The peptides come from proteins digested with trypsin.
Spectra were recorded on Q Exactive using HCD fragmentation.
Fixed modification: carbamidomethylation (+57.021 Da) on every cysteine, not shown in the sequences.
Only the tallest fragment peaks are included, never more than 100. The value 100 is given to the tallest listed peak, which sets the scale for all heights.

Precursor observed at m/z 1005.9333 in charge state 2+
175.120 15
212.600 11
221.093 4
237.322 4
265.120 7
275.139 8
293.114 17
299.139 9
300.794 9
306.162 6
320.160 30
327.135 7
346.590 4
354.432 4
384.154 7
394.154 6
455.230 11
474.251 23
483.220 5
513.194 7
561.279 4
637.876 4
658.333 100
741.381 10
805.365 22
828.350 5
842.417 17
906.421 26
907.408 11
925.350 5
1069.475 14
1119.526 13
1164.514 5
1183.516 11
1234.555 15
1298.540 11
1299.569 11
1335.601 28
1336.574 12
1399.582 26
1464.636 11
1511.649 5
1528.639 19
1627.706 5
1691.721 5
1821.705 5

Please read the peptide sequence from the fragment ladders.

The precursor ion (m/z 1005.9333, charge 2+) has a neutral mass of 2009.852 Da.

y-ion series, C-terminus onward, starting at 19.018 (water plus a proton):
y1 175.120: +156.102 = R
y2 306.162: +131.042 = M
y4 474.251: +168.089 = a mass that would fit A + P
y5 561.279: +87.028 = S
y6 658.333: +97.054 = P
y7 805.365: +147.032 = M(+15.99)
y8 906.421: +101.056 = T
y9 1069.475: +163.054 = Y
y10 1183.516: +114.041 = N
y11 1298.540: +115.024 = D
y12 1399.582: +101.042 = T
y13 1528.639: +129.057 = E
y14 1691.721: +163.082 = Y
Taking the last y ion from MH+ leaves 319.14 = a gap that this step does not resolve

Stepping through the b ions from the N-terminus, beginning from a proton (1.007):
b? 320.160: +319.153 = a mass that would fit R + Y
b? 483.220: +163.060 = Y
b? 828.350: +345.130 = a gap that this step does not resolve

Combined: <319.153>YETDNYTM[+15.9949]PS<168.089>MR. These steps give only the mass of each gap.

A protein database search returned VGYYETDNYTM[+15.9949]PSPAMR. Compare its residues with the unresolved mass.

VGY accounts for the 319.153 gap (calc. 319.153).
PA accounts for the 168.089 gap (calc. 168.090).
Calculated mass 2009.850 Da; observed 2009.852 Da.

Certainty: 0.99
Peak identities: 658.333 [y(6)+], 320.160 [b(3)+], 1335.601 [y(12)-CH4SO+], 1399.582 [y(12)+], 906.421 [y(8)+], 474.251 [y(4)+], 805.365 [y(7)+], 1528.639 [y(13)+], 842.417 [y(8)-CH4SO+], 293.114 [internal-YE], 1234.555 [y(11)-CH4SO+], 175.120 [y(1)+], 1069.475 [y(9)+], 1119.526 [y(10)-CH4SO+], 455.230 [a(4)+], 1298.540 [y(11)+], 1464.636 [y(13)-CH4SO+], 1183.516 [y(10)+], 299.139 [internal-YY-CO], 513.194 [internal-GYYE], 327.135 [internal-YY], 265.120 [internal-YT], 384.154 [internal-GYY], 306.162 [y(2)+], 483.220 [b(4)+], 925.350 [b(8)-NH3+], 1691.721 [y(14)+], 828.350 [b(7)+], 1627.706 [y(14)-CH4SO+], 561.279 [y(5)+], 221.093 [internal-GY]